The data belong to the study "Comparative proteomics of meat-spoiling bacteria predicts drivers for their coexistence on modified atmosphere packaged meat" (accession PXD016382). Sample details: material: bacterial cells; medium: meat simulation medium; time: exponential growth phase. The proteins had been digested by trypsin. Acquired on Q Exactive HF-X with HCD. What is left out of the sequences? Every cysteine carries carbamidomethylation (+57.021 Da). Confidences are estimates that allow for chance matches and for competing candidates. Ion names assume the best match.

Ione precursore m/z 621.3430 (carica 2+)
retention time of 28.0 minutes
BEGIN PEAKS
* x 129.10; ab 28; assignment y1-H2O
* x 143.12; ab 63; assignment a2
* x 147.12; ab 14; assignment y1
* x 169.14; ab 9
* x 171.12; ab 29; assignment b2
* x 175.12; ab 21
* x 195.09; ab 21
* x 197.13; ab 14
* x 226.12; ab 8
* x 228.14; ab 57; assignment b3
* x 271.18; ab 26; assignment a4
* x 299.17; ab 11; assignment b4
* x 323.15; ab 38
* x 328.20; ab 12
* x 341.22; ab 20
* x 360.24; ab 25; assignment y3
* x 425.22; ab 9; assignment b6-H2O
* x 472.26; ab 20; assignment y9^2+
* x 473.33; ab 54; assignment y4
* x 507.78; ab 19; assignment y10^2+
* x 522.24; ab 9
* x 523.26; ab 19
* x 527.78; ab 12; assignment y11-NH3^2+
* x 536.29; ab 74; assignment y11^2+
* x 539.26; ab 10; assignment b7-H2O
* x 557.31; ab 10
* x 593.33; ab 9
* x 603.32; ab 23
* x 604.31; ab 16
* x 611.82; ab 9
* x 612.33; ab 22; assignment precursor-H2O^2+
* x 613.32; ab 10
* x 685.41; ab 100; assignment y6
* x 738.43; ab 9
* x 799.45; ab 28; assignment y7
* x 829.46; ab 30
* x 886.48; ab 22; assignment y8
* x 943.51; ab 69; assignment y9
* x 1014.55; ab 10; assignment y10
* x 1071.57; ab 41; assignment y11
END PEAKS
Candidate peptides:
  GLGAGSNPDIGRK, 99%
Modified residues: none
Explained intensity: 72%
Protein match: Cell division protein FtsZ (ftsZ, A0AAW9K2R4)
Location: 68-80
Organism: Carnobacterium maltaromaticum